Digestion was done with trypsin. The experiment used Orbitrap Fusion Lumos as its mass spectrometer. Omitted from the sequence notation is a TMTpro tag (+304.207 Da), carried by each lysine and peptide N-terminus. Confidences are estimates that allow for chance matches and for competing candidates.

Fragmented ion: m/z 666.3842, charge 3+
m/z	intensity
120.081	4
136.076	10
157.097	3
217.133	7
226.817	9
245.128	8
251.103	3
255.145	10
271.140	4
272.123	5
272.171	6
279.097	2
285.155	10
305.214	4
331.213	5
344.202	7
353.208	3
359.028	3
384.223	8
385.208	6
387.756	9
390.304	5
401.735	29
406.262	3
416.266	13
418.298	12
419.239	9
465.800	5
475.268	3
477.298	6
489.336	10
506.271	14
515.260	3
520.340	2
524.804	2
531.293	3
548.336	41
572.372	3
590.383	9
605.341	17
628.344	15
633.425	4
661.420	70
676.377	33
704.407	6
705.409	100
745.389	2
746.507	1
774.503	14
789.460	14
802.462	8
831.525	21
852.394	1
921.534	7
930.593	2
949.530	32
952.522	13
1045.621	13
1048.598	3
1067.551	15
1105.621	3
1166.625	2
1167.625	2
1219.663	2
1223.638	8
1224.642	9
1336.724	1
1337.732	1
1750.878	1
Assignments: 272.17 -> y2, 419.24 -> y3, 506.27 -> y4, 605.34 -> y5, 676.38 -> y6, 789.46 -> y7, 952.52 -> y8, 1067.55 -> y9, 1166.63 -> y10, 1223.64 -> y11, 1336.72 -> y12, 406.26 -> b1, 477.30 -> b2, 548.34 -> b3, 661.42 -> b4, 774.50 -> b5, 831.53 -> b6, 930.59 -> b7, 1045.62 -> b8, 255.15 -> y2-NH3, 245.13 -> y4-NH3++, 520.34 -> a3, 633.43 -> a4, 746.51 -> a5, 157.10 -> internal-GV, 251.10 -> internal-DY-CO, 272.12 -> internal-GVD, 279.10 -> internal-DY, 385.21 -> internal-IGVD, 120.08 -> imm(F), 136.08 -> imm(Y), 305.21 -> tag ion, 1167.63 -> y10 iso1, 1224.64 -> y11 iso1, 1337.73 -> y12 iso1
Shortlist:
  TAALIGVDYLAVSFPR | 99%
Modifications: only the fixed ones; Error: -0.5 ppm; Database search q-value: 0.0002; Observed mass: 1996.131 Da; Residues the ladder does not order: P15-R16